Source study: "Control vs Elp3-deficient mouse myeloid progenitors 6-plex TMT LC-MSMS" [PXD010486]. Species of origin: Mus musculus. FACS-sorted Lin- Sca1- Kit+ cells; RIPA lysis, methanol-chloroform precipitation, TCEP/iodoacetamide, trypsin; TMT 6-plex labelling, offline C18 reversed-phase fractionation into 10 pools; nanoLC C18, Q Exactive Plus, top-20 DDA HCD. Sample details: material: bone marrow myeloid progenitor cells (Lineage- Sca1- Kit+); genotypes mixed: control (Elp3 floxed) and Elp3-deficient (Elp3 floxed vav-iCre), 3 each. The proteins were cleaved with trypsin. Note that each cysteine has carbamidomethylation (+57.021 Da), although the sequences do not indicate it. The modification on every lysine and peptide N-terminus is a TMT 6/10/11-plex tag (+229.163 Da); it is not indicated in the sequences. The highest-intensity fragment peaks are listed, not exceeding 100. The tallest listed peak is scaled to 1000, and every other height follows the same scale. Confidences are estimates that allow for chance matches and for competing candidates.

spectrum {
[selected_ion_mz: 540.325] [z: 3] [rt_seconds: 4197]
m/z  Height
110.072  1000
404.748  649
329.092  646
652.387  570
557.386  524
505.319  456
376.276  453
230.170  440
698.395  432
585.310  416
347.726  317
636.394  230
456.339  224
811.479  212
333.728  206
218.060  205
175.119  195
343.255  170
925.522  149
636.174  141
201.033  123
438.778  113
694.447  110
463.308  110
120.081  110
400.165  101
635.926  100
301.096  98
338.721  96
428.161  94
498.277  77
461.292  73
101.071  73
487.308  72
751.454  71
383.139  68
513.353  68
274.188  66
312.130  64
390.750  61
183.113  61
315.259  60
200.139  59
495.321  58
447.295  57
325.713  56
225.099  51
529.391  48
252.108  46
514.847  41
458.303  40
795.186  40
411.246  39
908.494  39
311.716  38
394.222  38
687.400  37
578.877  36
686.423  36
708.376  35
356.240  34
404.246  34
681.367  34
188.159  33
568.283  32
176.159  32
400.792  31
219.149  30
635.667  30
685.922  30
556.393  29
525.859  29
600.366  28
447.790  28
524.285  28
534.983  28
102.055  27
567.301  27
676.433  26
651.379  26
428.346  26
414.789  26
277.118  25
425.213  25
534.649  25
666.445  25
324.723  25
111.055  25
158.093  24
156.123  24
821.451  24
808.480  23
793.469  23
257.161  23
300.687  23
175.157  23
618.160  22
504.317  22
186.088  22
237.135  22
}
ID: LLTHNLLSSHVR
ID confidence: 0.99
Modified residues: only the fixed ones | Cleavages seen: 11 of 11 | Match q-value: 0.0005 | Protein's organism: Mus musculus | Precursor neutral mass: 1617.953 Da | Stretches of unproven order: none
Fragment matches: {"imm. H": 110.07, "y1-NH3": 158.09, "y1": 175.12, "SH internal": 225.10, "tag ion": 230.17, "HV internal": 237.14, "HN internal": 252.11, "y2-NH3": 257.16, "y2": 274.19, "SSH internal": 312.13, "a1": 315.26, "b4-H2O²⁺": 338.72, "b1": 343.26, "b4²⁺": 347.73, "y3-NH3": 394.22, "b5²⁺": 404.75, "y3": 411.25, "LSSH internal": 425.21, "a2": 428.35, "b2": 456.34, "b6²⁺": 461.29, "y4": 498.28, "a3": 529.39, "prec-NH3³⁺": 534.65, "prec-NH3³⁺ M+1": 534.98, "b3": 557.39, "y5-H2O": 567.30, "y5-NH3": 568.28, "y5": 585.31, "b4-H2O": 676.43, "y6-NH3": 681.37, "b4": 694.45, "y6": 698.40, "y7-H2O": 793.47, "y7": 811.48, "y8-NH3": 908.49, "y8": 925.52}